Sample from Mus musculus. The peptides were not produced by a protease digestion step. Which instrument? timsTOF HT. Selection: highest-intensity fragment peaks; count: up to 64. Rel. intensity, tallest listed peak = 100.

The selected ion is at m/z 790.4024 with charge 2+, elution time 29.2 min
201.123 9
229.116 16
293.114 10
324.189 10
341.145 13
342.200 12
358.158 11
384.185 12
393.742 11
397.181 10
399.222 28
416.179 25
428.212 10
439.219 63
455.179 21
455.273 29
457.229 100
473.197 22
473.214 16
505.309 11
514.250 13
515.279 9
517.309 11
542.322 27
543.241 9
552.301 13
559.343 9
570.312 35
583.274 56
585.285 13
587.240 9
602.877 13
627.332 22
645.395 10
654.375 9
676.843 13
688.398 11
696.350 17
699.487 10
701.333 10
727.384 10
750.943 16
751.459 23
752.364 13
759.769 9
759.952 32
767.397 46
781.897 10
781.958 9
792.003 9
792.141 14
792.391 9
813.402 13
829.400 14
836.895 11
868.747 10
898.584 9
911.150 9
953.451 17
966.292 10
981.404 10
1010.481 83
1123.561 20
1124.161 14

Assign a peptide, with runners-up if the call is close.
EVIDLGGEAIKGSEY (confident)

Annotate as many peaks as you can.
455.179 → y4
583.274 → y5
696.350 → y6
767.397 → y7
953.451 → y9
1010.481 → y10
1123.561 → y11
229.116 → b2
342.200 → b3
457.229 → b4
570.312 → b5
627.332 → b6
813.402 → b8
293.114 → y2-H2O
324.189 → b3-H2O
439.219 → b4-H2O
552.301 → b5-H2O
201.123 → a2
781.897 → precursor-NH3^2+
399.222 → internal IDLG

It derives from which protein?
Pancreatic alpha-amylase 2a5 (Amy2a5, P00688), residues 245 to 259 (other genes whose proteins hold it: 1).

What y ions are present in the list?
y4, y5, y6, y7, y9, y10 and y11.

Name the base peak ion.
The ion at m/z 457.229 is b4, corresponding to the first 4 residues (EVID), charge 1+.

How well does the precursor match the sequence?
Computed m/z 790.3961, giving +7.9 ppm error.